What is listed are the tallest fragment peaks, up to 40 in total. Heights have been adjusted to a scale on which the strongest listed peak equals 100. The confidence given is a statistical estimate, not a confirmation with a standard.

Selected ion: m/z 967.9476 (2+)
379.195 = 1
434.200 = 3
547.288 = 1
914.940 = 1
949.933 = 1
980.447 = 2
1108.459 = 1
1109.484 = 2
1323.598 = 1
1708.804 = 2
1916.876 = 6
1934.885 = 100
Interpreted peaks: {"y4": 434.200, "y5 +I": 547.288, "y10": 1108.459, "y15": 1708.804, "b4-H2O": 379.195, "prec": 1934.885}
Proposed sequence: EPGLESK[hydroxyisobutyryl]EDESTISGDR (prob. 30%); alternatively something unlisted (prob. 70%)

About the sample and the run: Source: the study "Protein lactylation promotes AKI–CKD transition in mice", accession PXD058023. The sample derives from Mus musculus. Sample conditions: material: kidney. The enzyme used for digestion was trypsin. For these measurements the instrument was timsTOF Pro. Fragment m/z values are singly charged equivalents where a charge could be assigned, and as recorded otherwise.